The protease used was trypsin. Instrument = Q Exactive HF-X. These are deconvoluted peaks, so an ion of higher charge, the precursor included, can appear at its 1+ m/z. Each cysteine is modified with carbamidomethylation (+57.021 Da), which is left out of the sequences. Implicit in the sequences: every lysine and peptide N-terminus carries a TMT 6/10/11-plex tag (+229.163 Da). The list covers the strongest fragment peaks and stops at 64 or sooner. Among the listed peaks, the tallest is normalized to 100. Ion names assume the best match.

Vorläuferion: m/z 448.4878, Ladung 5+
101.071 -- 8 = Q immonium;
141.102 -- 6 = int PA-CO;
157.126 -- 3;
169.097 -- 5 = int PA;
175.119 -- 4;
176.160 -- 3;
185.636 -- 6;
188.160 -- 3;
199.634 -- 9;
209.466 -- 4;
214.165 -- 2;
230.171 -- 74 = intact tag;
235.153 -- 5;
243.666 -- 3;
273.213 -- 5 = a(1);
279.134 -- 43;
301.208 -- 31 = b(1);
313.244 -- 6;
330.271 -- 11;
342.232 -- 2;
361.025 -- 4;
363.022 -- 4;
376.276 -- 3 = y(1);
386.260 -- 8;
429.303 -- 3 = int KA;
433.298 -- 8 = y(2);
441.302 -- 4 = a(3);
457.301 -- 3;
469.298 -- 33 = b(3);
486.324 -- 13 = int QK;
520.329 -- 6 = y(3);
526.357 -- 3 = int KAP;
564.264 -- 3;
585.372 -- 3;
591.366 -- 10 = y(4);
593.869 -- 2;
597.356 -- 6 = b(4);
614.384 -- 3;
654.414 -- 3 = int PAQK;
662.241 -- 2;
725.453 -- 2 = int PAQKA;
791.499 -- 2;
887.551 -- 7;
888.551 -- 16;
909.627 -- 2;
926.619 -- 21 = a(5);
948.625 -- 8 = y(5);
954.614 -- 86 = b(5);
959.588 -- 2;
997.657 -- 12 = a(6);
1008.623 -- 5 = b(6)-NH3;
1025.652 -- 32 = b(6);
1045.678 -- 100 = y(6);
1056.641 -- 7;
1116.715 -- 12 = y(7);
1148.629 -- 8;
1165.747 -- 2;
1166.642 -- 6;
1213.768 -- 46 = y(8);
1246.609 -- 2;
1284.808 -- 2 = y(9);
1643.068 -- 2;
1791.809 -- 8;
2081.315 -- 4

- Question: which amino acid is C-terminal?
  K, lysine.

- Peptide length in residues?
  14 residues in total.

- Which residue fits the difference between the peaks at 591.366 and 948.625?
  The spacing of 357.259 matches lysine (K) with a TMT 6/10/11-plex tag, whose residue mass is 357.258.

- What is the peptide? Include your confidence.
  {"APAQKAPAPKASGK": "99%"}